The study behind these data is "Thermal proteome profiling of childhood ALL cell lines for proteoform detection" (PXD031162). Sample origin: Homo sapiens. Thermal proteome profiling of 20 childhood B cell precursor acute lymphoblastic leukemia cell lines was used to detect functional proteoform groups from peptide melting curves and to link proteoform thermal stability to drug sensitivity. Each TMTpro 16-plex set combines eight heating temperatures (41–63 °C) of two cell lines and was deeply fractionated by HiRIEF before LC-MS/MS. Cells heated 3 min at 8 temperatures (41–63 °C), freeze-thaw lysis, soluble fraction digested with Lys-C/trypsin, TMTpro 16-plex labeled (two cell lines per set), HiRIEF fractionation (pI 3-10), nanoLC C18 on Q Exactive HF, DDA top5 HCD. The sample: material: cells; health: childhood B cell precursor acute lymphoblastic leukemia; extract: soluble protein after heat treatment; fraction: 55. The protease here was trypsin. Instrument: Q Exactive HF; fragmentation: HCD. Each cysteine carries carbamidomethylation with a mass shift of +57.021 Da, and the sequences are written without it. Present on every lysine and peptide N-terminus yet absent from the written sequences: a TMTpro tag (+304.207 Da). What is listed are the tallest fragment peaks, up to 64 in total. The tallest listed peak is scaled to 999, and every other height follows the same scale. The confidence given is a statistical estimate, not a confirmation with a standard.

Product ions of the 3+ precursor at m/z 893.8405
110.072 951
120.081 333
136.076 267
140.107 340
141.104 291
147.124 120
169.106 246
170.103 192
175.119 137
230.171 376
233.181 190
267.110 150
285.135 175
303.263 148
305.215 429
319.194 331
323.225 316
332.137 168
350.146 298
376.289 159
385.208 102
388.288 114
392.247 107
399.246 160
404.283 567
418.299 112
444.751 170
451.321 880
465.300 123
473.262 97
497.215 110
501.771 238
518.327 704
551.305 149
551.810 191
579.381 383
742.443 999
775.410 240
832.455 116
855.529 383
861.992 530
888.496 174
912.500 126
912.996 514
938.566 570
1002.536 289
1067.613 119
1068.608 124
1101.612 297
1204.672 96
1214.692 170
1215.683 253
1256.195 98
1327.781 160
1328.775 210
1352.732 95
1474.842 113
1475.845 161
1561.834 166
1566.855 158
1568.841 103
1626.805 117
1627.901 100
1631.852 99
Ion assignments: no assignments
Best match: no confident match
Measured neutral mass: 2678.500 Da